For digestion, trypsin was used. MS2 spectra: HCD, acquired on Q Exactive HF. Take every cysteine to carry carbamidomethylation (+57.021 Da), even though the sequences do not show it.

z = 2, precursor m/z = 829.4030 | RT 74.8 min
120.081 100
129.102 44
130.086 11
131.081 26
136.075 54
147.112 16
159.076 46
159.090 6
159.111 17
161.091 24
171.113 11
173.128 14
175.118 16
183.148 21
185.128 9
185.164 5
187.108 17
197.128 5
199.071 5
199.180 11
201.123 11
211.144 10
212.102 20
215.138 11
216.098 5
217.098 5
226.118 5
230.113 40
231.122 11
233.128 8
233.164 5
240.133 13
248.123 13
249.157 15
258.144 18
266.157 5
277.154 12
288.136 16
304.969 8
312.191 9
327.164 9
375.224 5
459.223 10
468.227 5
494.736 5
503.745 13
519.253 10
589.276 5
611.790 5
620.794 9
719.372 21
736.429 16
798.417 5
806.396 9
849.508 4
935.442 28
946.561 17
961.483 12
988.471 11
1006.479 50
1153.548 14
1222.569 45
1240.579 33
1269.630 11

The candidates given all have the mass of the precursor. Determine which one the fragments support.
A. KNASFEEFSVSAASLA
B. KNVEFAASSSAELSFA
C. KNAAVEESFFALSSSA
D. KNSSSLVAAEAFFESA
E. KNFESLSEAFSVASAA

Result: E, KNFESLSEAFSVASAA.

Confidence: 99%
Identified fragments: y2 161.091, y3 248.123, b4 519.253, b6 719.372, b7 806.396, b8 935.442, b8^2 468.227, b9 1006.479, b9^2 503.745, b10 1153.548, b11 1240.579, b11^2 620.794, y3-18 230.113, b2-17 226.118, b8-18^2 459.223, b9-18 988.471, b9-18^2 494.736, b11-18 1222.569, b11-18^2 611.790, int. AS-28 131.081, int. AS 159.076, int. SV-28 159.111, int. VA 171.113, int. SL-28 173.128, int. SV 187.108, int. SL 201.123, int. SVA-18 240.133, int. SVA 258.144, imm F 120.081